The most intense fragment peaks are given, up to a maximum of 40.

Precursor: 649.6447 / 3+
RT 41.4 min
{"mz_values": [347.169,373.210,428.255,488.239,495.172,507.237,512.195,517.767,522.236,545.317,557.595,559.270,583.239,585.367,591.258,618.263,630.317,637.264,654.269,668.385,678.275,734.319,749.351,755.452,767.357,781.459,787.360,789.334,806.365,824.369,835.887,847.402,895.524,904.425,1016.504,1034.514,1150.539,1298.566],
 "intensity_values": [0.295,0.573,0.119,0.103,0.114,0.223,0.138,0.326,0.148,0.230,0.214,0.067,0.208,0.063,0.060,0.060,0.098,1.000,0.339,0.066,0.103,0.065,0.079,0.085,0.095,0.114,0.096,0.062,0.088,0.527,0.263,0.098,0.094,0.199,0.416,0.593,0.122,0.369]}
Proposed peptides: {"IYPGGYFDPLGLAADPEK and an aluminium ion in place of three protons (+23.958 Da), position not fixed by the fragments": "90%"}
Observed mass: 1945.912 Da
What each peak is:
* 373.210 = y3
* 512.195 = y4
* 583.239 = y5
* 654.269 = y6
* 767.357 = y7
* 824.369 = y8
* 1034.514 = y10
* 517.767 = y10++
* 787.360 = y15++
* 835.887 = y16++
* 557.595 = y16+++
* 495.172 = y4-NH3
* 749.351 = y7-H2O
* 806.365 = y8-H2O
* 1016.504 = y10-H2O
* 522.236 = int. PGGYF
* 637.264 = int. PGGYFD

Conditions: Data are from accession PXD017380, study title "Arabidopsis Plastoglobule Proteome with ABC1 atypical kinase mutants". Organism of origin: Arabidopsis thaliana. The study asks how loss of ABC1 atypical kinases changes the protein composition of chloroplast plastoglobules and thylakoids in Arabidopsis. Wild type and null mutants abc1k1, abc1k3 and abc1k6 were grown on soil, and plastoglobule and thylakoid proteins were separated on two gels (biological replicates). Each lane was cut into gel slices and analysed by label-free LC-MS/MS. Conditions of this sample: strain: Col-0; time: 2.5 weeks growth; medium: soil, 16 hour photoperiod. Proteolytic enzyme: trypsin. Acquisition instrument: Q Exactive.